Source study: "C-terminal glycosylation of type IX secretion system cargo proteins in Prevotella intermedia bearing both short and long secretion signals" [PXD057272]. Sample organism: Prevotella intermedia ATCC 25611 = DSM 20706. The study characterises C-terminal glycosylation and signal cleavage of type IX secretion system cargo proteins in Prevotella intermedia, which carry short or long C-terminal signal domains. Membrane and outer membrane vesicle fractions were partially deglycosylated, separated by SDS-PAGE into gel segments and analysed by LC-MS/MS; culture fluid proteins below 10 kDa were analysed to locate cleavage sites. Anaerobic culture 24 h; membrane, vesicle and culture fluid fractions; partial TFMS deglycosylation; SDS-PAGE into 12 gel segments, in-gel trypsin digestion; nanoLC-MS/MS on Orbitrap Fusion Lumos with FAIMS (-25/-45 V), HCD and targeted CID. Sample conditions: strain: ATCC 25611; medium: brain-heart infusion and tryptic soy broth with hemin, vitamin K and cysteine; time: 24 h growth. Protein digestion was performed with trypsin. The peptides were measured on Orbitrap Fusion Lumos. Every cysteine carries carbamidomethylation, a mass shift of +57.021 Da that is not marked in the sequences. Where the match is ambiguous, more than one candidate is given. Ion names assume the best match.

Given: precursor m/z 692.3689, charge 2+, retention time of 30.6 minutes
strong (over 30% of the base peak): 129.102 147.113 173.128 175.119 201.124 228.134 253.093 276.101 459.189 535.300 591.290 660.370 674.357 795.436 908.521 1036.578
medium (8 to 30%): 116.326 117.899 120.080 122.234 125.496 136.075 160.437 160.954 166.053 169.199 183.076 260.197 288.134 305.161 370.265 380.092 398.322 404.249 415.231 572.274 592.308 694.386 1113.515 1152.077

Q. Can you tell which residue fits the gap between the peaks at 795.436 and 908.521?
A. Gap: 113.085 | Match: leucine or isoleucine (L/I) | Residue mass: 113.084

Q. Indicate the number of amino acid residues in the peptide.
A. 11 residues.

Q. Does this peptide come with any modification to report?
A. Yes, report oxidation on M3.

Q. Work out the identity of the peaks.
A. 129.102 y1-H2O; 136.075 Imm-Y; 147.113 y1; 173.128 a2; 201.124 b2; 260.197 y2; 459.189 b4-NH3; 572.274 b5-NH3; 592.308 y9^2+; 660.370 parent-CH4SO^2+; 694.386 y5; 795.436 y6; 908.521 y7; 1036.578 y8

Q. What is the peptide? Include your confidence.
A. SLM[+15.9949]QLTYDRLK
Estimated confidence: 0.99